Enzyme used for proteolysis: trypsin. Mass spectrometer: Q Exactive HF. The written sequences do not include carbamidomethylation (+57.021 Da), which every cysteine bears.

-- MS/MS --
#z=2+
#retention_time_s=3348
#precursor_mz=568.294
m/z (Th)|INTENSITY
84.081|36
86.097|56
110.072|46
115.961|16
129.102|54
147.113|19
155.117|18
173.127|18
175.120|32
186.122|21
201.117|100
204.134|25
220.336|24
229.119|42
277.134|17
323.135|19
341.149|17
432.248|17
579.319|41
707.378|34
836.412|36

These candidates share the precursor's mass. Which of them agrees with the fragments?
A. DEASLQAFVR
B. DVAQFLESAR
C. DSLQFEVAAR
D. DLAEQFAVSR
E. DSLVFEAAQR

D - DLAEQFAVSR.

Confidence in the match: high, 99%
Assignments:
ion	m/z
y1	175.12
y4	432.25
y5	579.32
y6	707.38
y7	836.41
b2	229.12
Imm-L/I	86.10